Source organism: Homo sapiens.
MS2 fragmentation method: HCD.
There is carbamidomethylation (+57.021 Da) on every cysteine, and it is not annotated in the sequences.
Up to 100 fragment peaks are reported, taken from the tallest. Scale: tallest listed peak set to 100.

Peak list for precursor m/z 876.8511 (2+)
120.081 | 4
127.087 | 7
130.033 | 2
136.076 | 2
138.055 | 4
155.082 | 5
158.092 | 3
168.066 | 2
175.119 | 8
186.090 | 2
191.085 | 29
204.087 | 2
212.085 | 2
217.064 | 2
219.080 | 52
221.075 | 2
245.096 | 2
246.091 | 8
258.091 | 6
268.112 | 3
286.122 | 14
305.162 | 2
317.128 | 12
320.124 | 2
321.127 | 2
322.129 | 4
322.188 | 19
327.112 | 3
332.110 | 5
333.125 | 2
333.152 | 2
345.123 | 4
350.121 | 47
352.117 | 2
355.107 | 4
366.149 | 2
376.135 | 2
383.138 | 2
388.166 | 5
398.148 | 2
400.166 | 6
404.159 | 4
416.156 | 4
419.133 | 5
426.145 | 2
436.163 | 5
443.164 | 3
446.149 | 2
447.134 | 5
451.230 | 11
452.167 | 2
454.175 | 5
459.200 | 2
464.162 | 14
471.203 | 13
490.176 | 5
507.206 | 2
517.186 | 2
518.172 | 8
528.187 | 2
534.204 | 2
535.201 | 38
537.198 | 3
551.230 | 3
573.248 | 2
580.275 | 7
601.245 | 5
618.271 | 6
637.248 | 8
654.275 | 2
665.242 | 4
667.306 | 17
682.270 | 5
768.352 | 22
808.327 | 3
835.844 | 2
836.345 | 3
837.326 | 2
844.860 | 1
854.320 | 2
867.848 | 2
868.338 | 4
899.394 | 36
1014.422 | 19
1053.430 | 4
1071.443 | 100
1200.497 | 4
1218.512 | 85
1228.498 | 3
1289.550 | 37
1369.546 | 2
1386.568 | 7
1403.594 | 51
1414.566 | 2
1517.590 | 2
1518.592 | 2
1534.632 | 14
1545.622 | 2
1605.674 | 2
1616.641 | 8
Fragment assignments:
| m/z | ion |
|---|---|
| 175.119 | y1 +R |
| 322.188 | y2 +F |
| 451.230 | y3 +E |
| 580.275 | y4 +E |
| 667.306 | y5 +S |
| 768.352 | y6 +T |
| 899.394 | y7 +M |
| 1014.422 | y8 +D |
| 1071.443 | y9 +G |
| 1218.512 | y10 +F |
| 1289.550 | y11 +A |
| 1403.594 | y12 +N |
| 1534.632 | y13 +M |
| 1605.674 | y14 +A |
| 219.080 | b2 +M[Oxidation]A |
| 350.121 | b3 +M |
| 464.162 | b4 +N |
| 535.201 | b5 +A |
| 682.270 | b6 +F |
| 854.320 | b8 +GD |
| 158.092 | y1-17 |
| 305.162 | y2-17 |
| 1053.430 | y9-18 |
| 1200.497 | y10-18 |
| 601.245 | y10-17^2 |
| 1386.568 | y12-17 |
| 155.082 | b2-64 |
| 286.122 | b3-64 |
| 332.110 | b3-18 |
| 400.166 | b4-64 |
| 446.149 | b4-18 |
| 447.134 | b4-17 |
| 471.203 | b5-64 |
| 517.186 | b5-18 |
| 518.172 | b5-17 |
| 618.271 | b6-64 |
| 665.242 | b6-17 |
| 191.085 | a2 |
| 322.129 | a3 |
| 507.206 | a5 |
| 654.275 | a6 |
| 844.860 | precursor-64^2 |
| 867.848 | precursor-18^2 |
| 868.338 | precursor-17^2 |
| 246.091 | internal MN |
| 317.128 | internal AMN |
| 320.124 | internal FGD |
| 388.166 | internal AMNA |
| 120.081 | immonium F |
Sequences that fit:
- M[Oxidation]AMNAFGDMTSEEFR (almost certain)
Modified residues: oxidation on M1
Calculated mass: 1751.6953 Da
Bond coverage: 14 of 14
Protein: Procathepsin L (CTSL, P07711)
Observed mass: 1751.688 Da